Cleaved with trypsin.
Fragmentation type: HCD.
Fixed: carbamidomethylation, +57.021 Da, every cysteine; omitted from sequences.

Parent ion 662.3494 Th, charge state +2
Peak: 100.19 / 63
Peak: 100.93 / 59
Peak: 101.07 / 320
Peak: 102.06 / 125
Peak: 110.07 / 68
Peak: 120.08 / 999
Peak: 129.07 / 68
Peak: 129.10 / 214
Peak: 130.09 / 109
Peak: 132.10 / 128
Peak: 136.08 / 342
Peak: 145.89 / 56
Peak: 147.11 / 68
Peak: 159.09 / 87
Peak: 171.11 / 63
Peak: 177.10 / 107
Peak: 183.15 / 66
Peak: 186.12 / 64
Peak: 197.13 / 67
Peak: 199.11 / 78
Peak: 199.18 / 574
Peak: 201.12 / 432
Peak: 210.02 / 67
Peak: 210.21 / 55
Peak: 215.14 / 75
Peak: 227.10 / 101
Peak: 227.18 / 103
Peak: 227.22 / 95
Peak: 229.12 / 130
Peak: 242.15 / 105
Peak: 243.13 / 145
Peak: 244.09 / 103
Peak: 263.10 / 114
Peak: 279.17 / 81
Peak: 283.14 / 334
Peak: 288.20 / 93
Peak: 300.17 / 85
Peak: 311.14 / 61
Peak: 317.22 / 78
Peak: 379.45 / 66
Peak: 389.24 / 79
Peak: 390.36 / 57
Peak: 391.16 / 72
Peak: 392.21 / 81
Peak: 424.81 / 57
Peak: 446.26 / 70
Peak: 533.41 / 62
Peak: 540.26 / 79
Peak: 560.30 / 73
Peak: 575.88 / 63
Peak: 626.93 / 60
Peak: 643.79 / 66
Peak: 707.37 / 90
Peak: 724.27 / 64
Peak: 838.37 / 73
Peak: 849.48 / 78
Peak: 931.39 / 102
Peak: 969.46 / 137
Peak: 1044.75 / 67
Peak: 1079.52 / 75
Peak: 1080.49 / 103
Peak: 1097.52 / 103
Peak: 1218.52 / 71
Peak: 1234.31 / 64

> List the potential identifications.
LLQDFFNGKEL (confident, 99%)

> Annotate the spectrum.
101.07  Imm-Q
102.06  Imm-E
120.08  Imm-F
132.10  y1
199.18  a2
227.18  b2
243.13  y2-H2O
300.17  NGK internal
389.24  y3
391.16  QDF internal
446.26  y4
540.26  y9-H2O 2+
560.30  y5
707.37  y6
969.46  y8
1079.52  y9-H2O
1080.49  y9-NH3
1097.52  y9

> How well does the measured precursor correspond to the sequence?
The m/z calculates to 662.3508, so the error is -2.1 ppm.

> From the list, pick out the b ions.
b2.

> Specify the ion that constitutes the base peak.
The annotation at m/z 120.08 is Imm-F, which stands for the immonium ion of phenylalanine.